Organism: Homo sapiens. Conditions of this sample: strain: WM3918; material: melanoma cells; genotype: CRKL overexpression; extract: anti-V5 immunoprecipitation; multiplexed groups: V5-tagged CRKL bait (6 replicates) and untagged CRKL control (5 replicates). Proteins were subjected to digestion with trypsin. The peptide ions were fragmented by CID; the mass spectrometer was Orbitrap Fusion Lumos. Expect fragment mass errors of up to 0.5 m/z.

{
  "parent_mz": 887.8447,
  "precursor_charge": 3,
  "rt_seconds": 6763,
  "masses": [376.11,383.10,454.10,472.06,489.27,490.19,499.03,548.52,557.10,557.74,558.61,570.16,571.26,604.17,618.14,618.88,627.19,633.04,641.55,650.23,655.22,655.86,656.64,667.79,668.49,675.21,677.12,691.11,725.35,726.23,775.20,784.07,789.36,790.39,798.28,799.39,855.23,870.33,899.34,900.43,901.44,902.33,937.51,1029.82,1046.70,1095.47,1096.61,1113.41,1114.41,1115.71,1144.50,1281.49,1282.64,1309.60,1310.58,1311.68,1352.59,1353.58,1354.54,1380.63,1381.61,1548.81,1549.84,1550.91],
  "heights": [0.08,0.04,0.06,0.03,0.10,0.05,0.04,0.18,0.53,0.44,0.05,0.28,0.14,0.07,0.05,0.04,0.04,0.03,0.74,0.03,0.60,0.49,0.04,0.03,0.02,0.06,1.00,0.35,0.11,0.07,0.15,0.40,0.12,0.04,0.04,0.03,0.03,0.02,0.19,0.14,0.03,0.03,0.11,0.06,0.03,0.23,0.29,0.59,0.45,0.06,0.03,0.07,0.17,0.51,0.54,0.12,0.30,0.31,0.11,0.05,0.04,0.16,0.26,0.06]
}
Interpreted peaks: y1 = 376.11 | y2 = 489.27 | y8++ = 557.10 | b3 = 570.16 | b3 isotope = 571.26 | y3 = 604.17 | b4-NH3 = 650.23 | y10++ = 655.22 | b10-H2O++ = 667.79 | y4 = 675.21 | b10++ = 677.12 | y11++ = 691.11 | b11++ = 725.35 | y12++ = 784.07 | y5 = 789.36 | y5 isotope = 790.39 | b5 = 798.28 | b6 = 899.34 | b6 isotope = 900.43 | y6 = 902.33 | b15++ = 937.51 | y17++ = 1046.70 | b8 = 1095.47 | y8 = 1113.41 | y8 isotope = 1114.41 | b9 = 1281.49 | y10 = 1309.60 | b10 = 1352.59 | b10 isotope = 1353.58 | y11 = 1380.63 | y11 isotope = 1381.61 | b12 = 1548.81
Leading candidate: (+229.16)-NILPMTPVWAPVPNLNADLK(+229.16), very high, 99%
PTMs: a TMT 6/10/11-plex tag on the N-terminus and a TMT 6/10/11-plex tag on K20; Elemental formula: C118[13C]8H203N27[15N]2O31S; Calculated mass: 2660.5130 Da; Error: -0.3 ppm; Explained intensity: 62%; Backbone bonds with an ion: 14 of 19; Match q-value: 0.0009; Protein: Protein transport protein Sec24B (SEC24B, O95487); Protein positions: 532-551; Protein's organism: Homo sapiens; Observed mass: 2660.512 Da